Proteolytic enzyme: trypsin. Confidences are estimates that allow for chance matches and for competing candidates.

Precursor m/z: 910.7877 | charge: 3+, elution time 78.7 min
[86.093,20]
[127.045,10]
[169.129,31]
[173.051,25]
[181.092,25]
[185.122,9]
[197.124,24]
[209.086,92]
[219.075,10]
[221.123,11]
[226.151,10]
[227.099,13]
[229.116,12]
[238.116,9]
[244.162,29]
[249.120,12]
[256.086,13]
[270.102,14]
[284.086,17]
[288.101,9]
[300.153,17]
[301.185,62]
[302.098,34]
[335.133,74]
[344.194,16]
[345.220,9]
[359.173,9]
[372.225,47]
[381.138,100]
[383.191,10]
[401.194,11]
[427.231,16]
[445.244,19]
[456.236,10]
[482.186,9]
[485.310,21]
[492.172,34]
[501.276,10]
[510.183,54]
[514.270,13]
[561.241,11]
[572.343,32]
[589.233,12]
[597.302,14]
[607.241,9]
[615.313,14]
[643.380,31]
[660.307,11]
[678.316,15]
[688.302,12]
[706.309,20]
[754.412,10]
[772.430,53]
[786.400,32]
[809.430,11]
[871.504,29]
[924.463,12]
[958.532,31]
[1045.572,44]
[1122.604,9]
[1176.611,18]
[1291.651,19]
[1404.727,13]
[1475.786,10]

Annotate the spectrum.
y2 244.16
y3 301.19
y4 372.23
y5 485.31
y6 572.34
y7 643.38
y8 772.43
y9 871.50
y10 958.53
y11 1045.57
y12 1176.61
y13 1291.65
y14 1404.73
y15 1475.79
b2 209.09
b4 381.14
b5 510.18
b6 607.24
b7 706.31
y8-H2O 754.41
y9-H2O(2+) 427.23
y11-H2O(2+) 514.27
y16-NH3(2+) 786.40
b5-H2O 492.17
b6-H2O 589.23
b7-H2O 688.30
a2 181.09
a3 238.12
a5 482.19
a7 678.32
internal LD 229.12
internal GDE-H2O 284.09
internal ALD 300.15
internal GDE 302.10
internal PVF 344.19
internal PVFT 445.24

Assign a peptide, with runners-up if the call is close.
(pyro)-QPGDEPVFTSTLALDMSSVEASLAGPK, almost certain, 99%

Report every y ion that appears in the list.
y2, y3, y4, y5, y6, y7, y8, y9, y10, y11, y12, y13, y14 and y15.

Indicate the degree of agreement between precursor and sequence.
m/z calculated: 910.7775. Resulting error: +11.2 ppm.

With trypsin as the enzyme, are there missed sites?
No missed cleavages.

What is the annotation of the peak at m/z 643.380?
The ion observed at m/z 643.380 is y7. It represents the last 7 residues (ASLAGPK), charge 1+.